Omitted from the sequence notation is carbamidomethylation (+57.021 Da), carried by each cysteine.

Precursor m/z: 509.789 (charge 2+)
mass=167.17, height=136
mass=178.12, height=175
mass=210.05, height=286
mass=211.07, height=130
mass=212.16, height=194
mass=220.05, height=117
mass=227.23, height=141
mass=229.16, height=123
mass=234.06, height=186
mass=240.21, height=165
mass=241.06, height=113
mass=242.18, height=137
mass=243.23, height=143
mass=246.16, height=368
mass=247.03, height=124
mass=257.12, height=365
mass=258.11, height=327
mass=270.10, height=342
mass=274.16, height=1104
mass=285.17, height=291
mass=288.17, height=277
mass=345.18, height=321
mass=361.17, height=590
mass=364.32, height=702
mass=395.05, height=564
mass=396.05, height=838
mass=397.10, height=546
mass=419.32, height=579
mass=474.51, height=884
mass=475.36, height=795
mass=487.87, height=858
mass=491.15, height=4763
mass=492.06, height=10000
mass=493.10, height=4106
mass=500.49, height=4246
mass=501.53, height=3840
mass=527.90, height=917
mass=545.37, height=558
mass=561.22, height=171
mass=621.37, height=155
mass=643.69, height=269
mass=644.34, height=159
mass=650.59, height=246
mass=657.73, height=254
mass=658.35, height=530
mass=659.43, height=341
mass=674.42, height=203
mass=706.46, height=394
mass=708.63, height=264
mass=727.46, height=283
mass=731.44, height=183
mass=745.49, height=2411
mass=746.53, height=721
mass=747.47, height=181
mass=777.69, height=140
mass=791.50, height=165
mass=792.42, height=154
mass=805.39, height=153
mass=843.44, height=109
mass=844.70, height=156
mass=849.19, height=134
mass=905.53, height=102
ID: LCSLSLVAR (99%)
Modifications: only the fixed ones
Molecular formula: C43H79N13O13S
Explained intensity: 22%
Bond coverage: 4 of 8
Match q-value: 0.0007
Neutral mass: 1017.563 Da
Assigned peaks: b2-NH3 at 257.12, b2 at 274.16, y3 at 345.18, b3 at 361.17, parent-H2O²⁺ at 500.49, y5 at 545.37, b6 at 674.42, y7-H2O at 727.46, y7 at 745.49, y7 M+1 at 746.53

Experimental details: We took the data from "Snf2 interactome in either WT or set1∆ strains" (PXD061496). Source species: Saccharomyces cerevisiae. Recorded for this sample: material: Snf2-GFP affinity purification; extract: GFP nanobody pull-down, in-gel trypsin digest. The protease here was trypsin. Mass spectrometer used: Orbitrap Fusion. Fragments were measured at unit resolution, so match them within 0.5 m/z.